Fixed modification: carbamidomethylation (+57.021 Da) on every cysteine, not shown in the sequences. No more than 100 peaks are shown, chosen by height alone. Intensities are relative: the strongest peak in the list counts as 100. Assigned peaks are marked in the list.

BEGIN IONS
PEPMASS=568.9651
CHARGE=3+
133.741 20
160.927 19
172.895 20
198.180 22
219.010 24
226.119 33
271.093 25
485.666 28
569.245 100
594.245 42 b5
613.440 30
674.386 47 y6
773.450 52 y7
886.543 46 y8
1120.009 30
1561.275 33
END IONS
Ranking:
1. MAPFM(ox)PQIVNQVVSK, probability 0.45
2. M(ox)APFMPQIVNQVVSK, probability 0.40
The doubt is over which residue is modified.
From protein: Uncharacterized protein LOC113505205 (LOC113505205, A0A7E5WS51); Position in protein: 280-294; Species: Trichoplusia ni; Precursor neutral mass: 1703.873 Da

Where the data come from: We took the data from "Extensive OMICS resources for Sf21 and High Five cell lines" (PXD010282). The study's record names Spodoptera frugiperda and Trichoplusia ni. Sample conditions: strain: High Five; material: cells; extract: tryptic peptides, high pH reversed-phase prefractionated; method: MaxQuant Andromeda peak list, HCD FTMS. Peptides were generated by digestion with trypsin. These are deconvoluted peaks, so an ion of higher charge, the precursor included, can appear at its 1+ m/z.